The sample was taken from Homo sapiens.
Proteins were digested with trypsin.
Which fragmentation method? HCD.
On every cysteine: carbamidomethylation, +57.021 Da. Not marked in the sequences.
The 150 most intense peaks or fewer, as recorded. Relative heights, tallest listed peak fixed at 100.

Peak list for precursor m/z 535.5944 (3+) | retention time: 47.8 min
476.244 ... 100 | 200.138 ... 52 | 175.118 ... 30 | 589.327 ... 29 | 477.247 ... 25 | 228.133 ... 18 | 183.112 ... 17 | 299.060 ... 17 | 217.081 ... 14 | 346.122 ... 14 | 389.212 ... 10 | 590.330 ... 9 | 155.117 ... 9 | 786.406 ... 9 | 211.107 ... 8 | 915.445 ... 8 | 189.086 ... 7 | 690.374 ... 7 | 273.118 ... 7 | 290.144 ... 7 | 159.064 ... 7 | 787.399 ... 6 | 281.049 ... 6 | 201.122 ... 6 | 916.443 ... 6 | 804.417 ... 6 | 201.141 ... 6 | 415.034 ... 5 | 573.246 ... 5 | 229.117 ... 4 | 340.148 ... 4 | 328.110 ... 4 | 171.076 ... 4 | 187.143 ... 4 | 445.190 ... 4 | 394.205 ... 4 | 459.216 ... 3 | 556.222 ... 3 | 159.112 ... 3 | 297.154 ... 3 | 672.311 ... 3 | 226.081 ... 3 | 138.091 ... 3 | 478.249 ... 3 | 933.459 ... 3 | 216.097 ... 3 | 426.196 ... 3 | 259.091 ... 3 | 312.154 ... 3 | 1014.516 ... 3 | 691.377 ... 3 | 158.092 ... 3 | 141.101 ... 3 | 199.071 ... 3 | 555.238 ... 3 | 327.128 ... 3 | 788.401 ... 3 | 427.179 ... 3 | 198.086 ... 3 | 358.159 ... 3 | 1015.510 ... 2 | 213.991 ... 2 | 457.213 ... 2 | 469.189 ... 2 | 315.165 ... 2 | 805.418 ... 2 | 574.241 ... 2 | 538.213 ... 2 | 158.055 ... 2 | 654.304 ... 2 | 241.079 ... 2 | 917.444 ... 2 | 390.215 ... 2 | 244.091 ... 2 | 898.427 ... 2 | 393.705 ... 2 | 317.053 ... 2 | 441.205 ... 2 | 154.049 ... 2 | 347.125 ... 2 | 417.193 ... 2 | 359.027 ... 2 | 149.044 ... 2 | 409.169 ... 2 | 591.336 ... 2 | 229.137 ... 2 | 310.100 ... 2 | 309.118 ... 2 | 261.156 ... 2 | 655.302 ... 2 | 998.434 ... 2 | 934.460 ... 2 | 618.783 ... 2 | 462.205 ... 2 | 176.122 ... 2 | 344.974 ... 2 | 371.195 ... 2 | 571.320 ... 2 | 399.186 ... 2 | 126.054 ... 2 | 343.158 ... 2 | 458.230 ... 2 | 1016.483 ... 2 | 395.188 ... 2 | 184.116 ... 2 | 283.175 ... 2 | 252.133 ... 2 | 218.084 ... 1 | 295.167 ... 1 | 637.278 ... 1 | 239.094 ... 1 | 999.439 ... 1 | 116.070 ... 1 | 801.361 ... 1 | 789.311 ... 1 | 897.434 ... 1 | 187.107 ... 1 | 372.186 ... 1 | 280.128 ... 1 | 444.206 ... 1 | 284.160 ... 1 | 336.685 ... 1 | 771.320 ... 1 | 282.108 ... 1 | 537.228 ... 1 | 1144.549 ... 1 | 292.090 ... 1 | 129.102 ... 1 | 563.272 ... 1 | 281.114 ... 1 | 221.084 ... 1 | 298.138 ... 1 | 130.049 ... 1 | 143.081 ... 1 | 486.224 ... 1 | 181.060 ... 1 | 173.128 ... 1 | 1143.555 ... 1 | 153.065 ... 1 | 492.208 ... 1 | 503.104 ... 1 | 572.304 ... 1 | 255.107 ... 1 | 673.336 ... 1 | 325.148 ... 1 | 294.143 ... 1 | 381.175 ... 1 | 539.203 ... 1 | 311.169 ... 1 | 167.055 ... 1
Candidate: NLSEEVENTISVDR
Confidence: 99%
Mods: none; Elemental formula: C65H109N19O28; Monoisotopic mass: 1603.7689 Da; Precursor mass error: -4.7 ppm; Backbone bonds with an ion: 12 of 13; Organism: Homo sapiens; Precursor neutral mass: 1603.761 Da
Matched peaks: y1 at 175.118, y2 at 290.144, y3 at 389.212, y4 at 476.244, y5 at 589.327, y5++ at 295.167, y6 at 690.374, y7 at 804.417, y8 at 933.459, b2 at 228.133, b3 at 315.165, b4 at 444.206, b5 at 573.246, b6 at 672.311, b7 at 801.361, y1-NH3 at 158.092, y2-NH3 at 273.118, y3-NH3 at 372.186, y4-H2O at 458.230, y4-NH3 at 459.216, y5-H2O at 571.320, y5-NH3 at 572.304, y6-H2O++ at 336.685, y7-H2O at 786.406, y7-H2O++ at 393.705, y8-H2O at 915.445, y9-H2O at 1014.516, y10-H2O at 1143.555, y10-NH3 at 1144.549, b2-NH3 at 211.107, b3-H2O at 297.154, b3-NH3 at 298.138, b4-H2O at 426.196, b4-NH3 at 427.179, b5-H2O at 555.238, b5-NH3 at 556.222, b6-H2O at 654.304, b9-H2O at 998.434, a2 at 200.138, int SV-CO at 159.112, int LS-CO at 173.128, int LS-H2O at 183.112, int SV at 187.107, int SE-CO at 189.086, int NT-H2O at 198.086, int SE-H2O at 199.071, int LS at 201.122, int NT at 216.097, int SE at 217.081, int EN-H2O at 226.081, int EV at 229.117, int EE-H2O at 241.079, int EN at 244.091, int EE at 259.091, int VEN-H2O at 325.148, int SEE-H2O at 328.110, int EEV-H2O at 340.148, int VEN at 343.158, int SEE at 346.122, int EEV at 358.159, int SEEV at 445.190, y1 iso1 at 176.122, int LS-H2O iso1 at 184.116, a2 iso1 at 201.141, int SE iso1 at 218.084, b2 iso1 at 229.137, int SEE iso1 at 347.125, y3 iso1 at 390.215, y4 iso1 at 477.247, y4 iso2 at 478.249, y5 iso1 at 590.330, y5 iso2 at 591.336, b6-H2O iso1 at 655.302, y6 iso1 at 691.377, y7 iso1 at 805.418, y8-H2O iso1 at 916.443, y8-H2O iso2 at 917.444, y8 iso1 at 934.460, b9-H2O iso1 at 999.439